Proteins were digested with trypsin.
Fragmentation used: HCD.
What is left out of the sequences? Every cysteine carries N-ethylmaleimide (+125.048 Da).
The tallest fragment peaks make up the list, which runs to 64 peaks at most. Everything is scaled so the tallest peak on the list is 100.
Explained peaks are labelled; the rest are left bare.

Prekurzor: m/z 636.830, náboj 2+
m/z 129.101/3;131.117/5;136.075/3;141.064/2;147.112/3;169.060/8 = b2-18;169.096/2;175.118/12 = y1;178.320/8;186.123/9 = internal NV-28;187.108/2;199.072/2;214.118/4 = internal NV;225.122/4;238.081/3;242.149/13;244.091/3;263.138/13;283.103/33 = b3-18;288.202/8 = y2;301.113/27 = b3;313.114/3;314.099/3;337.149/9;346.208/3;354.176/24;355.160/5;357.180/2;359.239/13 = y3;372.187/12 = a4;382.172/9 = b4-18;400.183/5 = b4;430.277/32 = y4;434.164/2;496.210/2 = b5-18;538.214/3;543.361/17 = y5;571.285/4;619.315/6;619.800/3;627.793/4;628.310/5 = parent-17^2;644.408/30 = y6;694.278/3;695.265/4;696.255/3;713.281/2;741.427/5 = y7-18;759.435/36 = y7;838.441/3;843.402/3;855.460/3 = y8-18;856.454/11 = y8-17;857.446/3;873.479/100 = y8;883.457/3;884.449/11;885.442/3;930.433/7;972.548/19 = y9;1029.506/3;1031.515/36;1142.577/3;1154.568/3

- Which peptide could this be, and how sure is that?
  {"EGNVNDTIAALR": "99%"}

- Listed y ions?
  y1, y2, y3, y4, y5, y6, y7, y8 and y9.